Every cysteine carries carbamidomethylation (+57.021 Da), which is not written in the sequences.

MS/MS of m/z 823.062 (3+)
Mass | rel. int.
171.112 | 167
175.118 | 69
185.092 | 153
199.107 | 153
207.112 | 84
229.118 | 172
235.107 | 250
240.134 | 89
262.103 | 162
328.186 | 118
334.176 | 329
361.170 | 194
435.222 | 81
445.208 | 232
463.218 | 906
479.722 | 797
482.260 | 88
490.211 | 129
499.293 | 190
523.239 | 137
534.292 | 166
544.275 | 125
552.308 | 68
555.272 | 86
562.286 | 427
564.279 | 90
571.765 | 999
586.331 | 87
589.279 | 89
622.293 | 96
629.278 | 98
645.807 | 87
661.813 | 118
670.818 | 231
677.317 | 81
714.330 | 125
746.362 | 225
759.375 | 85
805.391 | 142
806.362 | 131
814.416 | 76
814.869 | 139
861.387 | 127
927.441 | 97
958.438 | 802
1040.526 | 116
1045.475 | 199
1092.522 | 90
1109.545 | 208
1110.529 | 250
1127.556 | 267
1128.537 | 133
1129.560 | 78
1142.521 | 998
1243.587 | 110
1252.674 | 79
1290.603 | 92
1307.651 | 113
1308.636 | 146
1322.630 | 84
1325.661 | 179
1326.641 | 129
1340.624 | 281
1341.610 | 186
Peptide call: QKLEPESDLSPTPSPDCSPNLR
How sure: 0.99
Molecular formula: C103H167N29O39S
Calculated mass: 2466.1697 Da
Share of listed intensity explained: 62%
Taxon: Cricetulus griseus
Neutral mass: 2466.164 Da
Order not shown by the fragments: Q1-E4, P5-D8, S18-L21
Fragment annotation:
- 571.765: y10^2+
- 1142.521: y10
- 958.438: y8
- 479.722: y8^2+
- 1340.624: y12
- 1127.556: b10
- 1110.529: b10-NH3
- 670.818: y12^2+
- 746.362: y6
- 1109.545: b10-H2O
- 1045.475: y9
- 499.293: b4
- 1325.661: b12
- 229.118: internal DL
- 171.112: internal PT-CO
- 185.092: internal SP
- 199.107: internal PT
- 1308.636: b12-NH3
- 523.239: y9^2+
- 861.387: y7
- 714.330: y13^2+
- 661.813: y12-H2O^2+
- 1040.526: b9
- 1307.651: b12-H2O
- 1243.587: y11
- 629.278: internal PESDLS
- 927.441: b8
- 622.293: y11^2+
- 564.279: b10^2+
- 240.134: b2-NH3
- 482.260: b4-NH3
- 586.331: y5
- 555.272: b10-H2O^2+
- 1322.630: y12-H2O
- 175.118: y1

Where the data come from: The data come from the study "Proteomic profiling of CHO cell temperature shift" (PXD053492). Sampled organism(s): Cricetulus griseus. Sample conditions: strain: CHO-K1 (monoclonal antibody producing); material: cells; medium: SFM-II; treatment: temperature shift to 31 °C. The proteins underwent trypsin digestion. The instrument in this experiment was Orbitrap Eclipse; ions were fragmented by HCD.